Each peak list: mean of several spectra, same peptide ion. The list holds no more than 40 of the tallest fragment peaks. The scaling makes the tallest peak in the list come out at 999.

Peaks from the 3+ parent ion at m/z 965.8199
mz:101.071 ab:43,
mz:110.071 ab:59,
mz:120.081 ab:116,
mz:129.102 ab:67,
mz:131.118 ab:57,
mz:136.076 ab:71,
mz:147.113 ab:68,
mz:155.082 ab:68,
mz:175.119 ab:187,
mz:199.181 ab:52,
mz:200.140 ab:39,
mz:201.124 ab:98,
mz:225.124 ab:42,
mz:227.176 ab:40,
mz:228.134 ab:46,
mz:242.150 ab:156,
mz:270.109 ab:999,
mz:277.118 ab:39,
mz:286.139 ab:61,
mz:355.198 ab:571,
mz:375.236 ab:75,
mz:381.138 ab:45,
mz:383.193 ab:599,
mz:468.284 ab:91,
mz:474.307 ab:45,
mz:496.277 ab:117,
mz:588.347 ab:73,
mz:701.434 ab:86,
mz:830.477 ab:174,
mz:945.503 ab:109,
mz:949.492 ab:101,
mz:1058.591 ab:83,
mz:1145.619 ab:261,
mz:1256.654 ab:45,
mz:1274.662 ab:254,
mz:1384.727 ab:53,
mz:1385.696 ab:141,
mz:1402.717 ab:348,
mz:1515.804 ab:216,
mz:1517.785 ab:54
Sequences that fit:
- M(+15.99)KM(+15.99)ANHPRPGDIIQESLDELNVSLR | high
Mods: oxidation on M1 and oxidation on M3 | Chemical formula: C121H203N37O41S2 | Explained intensity: 70% | Protein: Uncharacterized HTH-type transcriptional regulator YddM (yddM, P67699) | Position in protein: 1-25
Identified fragments:
mz:101.071 ab:43 imm Q,
mz:110.071 ab:59 imm H,
mz:120.081 ab:116 none,
mz:129.102 ab:67 none,
mz:131.118 ab:57 none,
mz:136.076 ab:71 none,
mz:147.113 ab:68 none,
mz:155.082 ab:68 none,
mz:175.119 ab:187 y1,
mz:199.181 ab:52 none,
mz:200.140 ab:39 none,
mz:201.124 ab:98 none,
mz:225.124 ab:42 none,
mz:227.176 ab:40 none,
mz:228.134 ab:46 none,
mz:242.150 ab:156 none,
mz:270.109 ab:999 int PGD,
mz:277.118 ab:39 none,
mz:286.139 ab:61 int GDI,
mz:355.198 ab:571 none,
mz:375.236 ab:75 y3,
mz:381.138 ab:45 none,
mz:383.193 ab:599 int PGDI,
mz:468.284 ab:91 none,
mz:474.307 ab:45 y4,
mz:496.277 ab:117 int PGDII,
mz:588.347 ab:73 y5,
mz:701.434 ab:86 y6,
mz:830.477 ab:174 y7,
mz:945.503 ab:109 y8,
mz:949.492 ab:101 y17++,
mz:1058.591 ab:83 y9,
mz:1145.619 ab:261 y10,
mz:1256.654 ab:45 y11-H2O,
mz:1274.662 ab:254 y11,
mz:1384.727 ab:53 none,
mz:1385.696 ab:141 y12-NH3,
mz:1402.717 ab:348 y12,
mz:1515.804 ab:216 y13,
mz:1517.785 ab:54 none

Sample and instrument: Species: Escherichia coli. Fragmentation method: HCD.